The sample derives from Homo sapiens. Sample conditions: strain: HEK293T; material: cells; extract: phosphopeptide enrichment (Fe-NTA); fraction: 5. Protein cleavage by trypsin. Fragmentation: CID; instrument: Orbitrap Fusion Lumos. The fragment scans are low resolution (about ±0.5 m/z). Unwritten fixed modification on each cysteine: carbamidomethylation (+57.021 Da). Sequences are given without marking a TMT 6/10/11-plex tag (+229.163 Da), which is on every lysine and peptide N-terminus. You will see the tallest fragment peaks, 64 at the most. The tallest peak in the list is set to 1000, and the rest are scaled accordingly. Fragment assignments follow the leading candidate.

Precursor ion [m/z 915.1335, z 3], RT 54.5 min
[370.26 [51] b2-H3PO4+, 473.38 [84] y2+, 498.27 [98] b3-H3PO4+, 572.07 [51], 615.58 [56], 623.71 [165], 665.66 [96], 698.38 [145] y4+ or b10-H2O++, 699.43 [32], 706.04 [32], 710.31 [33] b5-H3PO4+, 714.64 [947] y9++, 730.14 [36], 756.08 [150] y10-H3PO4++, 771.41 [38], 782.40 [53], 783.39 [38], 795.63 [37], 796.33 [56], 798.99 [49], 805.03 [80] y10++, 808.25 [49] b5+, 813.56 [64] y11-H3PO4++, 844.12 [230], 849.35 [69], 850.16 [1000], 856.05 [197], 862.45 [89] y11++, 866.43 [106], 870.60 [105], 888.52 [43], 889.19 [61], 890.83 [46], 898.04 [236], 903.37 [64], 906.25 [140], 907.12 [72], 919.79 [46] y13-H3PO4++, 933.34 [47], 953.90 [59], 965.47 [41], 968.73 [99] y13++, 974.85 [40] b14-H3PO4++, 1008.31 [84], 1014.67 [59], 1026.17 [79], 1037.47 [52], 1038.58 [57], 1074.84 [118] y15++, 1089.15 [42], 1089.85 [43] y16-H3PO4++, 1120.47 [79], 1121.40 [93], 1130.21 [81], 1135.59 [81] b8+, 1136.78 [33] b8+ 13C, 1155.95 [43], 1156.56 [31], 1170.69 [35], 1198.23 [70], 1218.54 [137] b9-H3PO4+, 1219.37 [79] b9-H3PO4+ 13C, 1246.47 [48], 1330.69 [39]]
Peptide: AS[Phospho]QPDLVDT[Phospho]PTSSKPQPK
P(correct): 0.98
PTMs: phosphorylation on S2 and phosphorylation on T9
Calculated monoisotopic mass: 2742.3851 Da
Share of listed intensity explained: 37%
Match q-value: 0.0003
From protein: Proliferation marker protein Ki-67 (MKI67, P46013)
Residues: 1739-1756
Taxon: Homo sapiens
Neutral mass: 2742.379 Da